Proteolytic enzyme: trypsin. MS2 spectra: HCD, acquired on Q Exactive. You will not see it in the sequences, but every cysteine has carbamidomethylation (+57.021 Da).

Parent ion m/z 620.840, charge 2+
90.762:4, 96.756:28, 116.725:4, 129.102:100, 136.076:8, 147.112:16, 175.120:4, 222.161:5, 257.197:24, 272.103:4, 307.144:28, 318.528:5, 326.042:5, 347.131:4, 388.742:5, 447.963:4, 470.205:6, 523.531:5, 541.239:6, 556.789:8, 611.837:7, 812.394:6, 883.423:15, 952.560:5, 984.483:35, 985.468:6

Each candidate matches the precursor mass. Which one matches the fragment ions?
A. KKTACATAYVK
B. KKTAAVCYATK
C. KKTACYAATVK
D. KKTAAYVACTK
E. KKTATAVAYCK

E, KKTATAVAYCK. A count of matched b and y ions gives 6 for A, 6 for B, 6 for C, 6 for D and 9 for E.

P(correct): 99%
Interpreted peaks:
| m/z | ion |
|---|---|
| 129.10 | y1-H2O |
| 136.08 | Imm-Y |
| 147.11 | y1 |
| 257.20 | b2 |
| 307.14 | y2 |
| 470.21 | y3 |
| 541.24 | y4 |
| 556.79 | y10²⁺ |
| 611.84 | p-H2O²⁺ |
| 812.39 | y7 |
| 883.42 | y8 |
| 984.48 | y9 |